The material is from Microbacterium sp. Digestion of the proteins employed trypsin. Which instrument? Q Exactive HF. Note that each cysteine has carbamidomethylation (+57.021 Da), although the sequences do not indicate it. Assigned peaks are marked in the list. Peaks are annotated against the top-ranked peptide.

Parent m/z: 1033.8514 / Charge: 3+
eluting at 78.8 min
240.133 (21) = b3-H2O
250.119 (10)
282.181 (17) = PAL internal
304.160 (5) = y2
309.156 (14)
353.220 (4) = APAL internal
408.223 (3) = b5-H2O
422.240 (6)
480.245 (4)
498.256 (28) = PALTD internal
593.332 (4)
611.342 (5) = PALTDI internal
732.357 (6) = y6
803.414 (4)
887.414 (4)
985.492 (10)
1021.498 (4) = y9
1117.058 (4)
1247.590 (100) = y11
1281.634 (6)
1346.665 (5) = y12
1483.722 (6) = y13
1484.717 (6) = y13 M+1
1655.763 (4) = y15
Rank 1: VSAPALTDIPITHQGDHVPEAFAGLEEER (confidence 90%)
Modified residues: none | Chemical formula: C136H211N37O46 | Calculated monoisotopic mass: 3098.5309 Da | Precursor error: +0.5 ppm | Backbone bonds with an ion: 7 of 28 | Order taken from the database: V1-Q14, G15-D16, P19-E20, A21-A23, G24-E27, E28-R29